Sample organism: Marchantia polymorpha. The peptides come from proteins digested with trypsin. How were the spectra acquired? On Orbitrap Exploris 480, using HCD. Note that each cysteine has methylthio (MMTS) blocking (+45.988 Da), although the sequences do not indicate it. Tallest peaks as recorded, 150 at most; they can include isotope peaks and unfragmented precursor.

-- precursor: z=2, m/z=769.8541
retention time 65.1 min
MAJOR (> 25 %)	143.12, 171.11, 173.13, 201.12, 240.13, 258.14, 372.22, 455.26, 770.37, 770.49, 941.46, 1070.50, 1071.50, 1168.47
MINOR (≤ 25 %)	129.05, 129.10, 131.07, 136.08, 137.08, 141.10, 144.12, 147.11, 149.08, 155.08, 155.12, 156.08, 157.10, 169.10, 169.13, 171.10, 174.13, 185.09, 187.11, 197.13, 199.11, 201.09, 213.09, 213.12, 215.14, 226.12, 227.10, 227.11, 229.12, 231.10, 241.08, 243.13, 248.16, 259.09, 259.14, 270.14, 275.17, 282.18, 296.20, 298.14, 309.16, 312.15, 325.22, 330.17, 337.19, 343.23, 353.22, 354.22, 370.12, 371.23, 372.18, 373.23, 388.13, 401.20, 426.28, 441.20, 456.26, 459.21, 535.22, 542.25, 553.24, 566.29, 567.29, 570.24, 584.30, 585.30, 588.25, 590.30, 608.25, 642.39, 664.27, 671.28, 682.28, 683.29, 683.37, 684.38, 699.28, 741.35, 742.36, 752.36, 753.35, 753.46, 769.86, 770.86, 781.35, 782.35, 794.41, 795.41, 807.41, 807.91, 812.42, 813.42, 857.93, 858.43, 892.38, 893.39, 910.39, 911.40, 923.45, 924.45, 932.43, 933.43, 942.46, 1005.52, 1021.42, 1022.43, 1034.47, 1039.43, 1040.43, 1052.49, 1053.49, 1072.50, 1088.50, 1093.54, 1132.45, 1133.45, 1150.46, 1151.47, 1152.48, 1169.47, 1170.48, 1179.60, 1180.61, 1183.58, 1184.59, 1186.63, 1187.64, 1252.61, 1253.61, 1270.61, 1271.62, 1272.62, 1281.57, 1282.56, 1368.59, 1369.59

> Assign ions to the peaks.
147.11 y1 +K, 275.17 y2 +Q, 372.22 y3 +P, 553.24 y4 +T(+79.97), 682.28 y5 +E, 781.35 y6 +V, 910.39 y7 +E, 1039.43 y8 +E, 1168.47 y9 +E, 1281.57 y10 +I, 1368.59 y11 +S, 171.11 b2 +AV, 258.14 b3 +S, 371.23 b4 +I, 129.10 y1-H2O, 354.22 y3-H2O, 455.26 y4-H3PO4, 535.22 y4-H2O, 584.30 y5-H3PO4, 664.27 y5-H2O, 683.37 y6-H3PO4, 812.42 y7-H3PO4, 892.38 y7-H2O, 941.46 y8-H3PO4, 1021.42 y8-H2O, 1070.50 y9-H3PO4, 1150.46 y9-H2O, 1183.58 y10-H3PO4, 1270.61 y11-H3PO4, 240.13 b3-H2O, 353.22 b4-H2O, 143.12 a2, 343.23 a4, 169.10 VS-H2O internal, 173.13 SI-CO internal, 187.11 VS internal, 201.12 SI internal, 215.14 IE-CO internal, 226.12 PQ internal, 229.12 EV internal, 231.10 EE-CO internal, 241.08 EE-H2O internal, 243.13 IE internal, 259.09 EE internal, 312.15 SIE-H2O internal, 330.17 SIE internal, 370.12 EEE-H2O internal, 372.18 IEE internal, 388.13 EEE internal, 459.21 SIEE internal, 144.12 a2 isotope, 174.13 SI-CO internal isotope, 373.23 y3 isotope, 456.26 y4-H3PO4 isotope, 585.30 y5-H3PO4 isotope, 684.38 y6-H3PO4 isotope, 782.35 y6 isotope, 813.42 y7-H3PO4 isotope, 893.39 y7-H2O isotope, 911.40 y7 isotope, 942.46 y8-H3PO4 isotope, 1022.43 y8-H2O isotope, 1040.43 y8 isotope, 1071.50 y9-H3PO4 isotope, 1072.50 y9-H3PO4 2nd isotope, 1151.47 y9-H2O isotope, 1152.48 y9-H2O 2nd isotope, 1169.47 y9 isotope, 1170.48 y9 2nd isotope, 1184.59 y10-H3PO4 isotope, 1271.62 y11-H3PO4 isotope, 1272.62 y11-H3PO4 2nd isotope, 1282.56 y10 isotope, 1369.59 y11 isotope

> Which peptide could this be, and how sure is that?
AVSIEEEVET(+79.97)PQK
Match confidence: 0.99
Not ruled out: -

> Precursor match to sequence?
The deviation from the calculated m/z of 769.8529 is +1.5 ppm.

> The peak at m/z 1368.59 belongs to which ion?
m/z 1368.59 is y11: the last 11 residues (SIEEEVETPQK), charge 1+.

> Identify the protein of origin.
Nucleolar protein 56 (AXG93_2415s1090, A0A176VUP9), residues 595 to 607.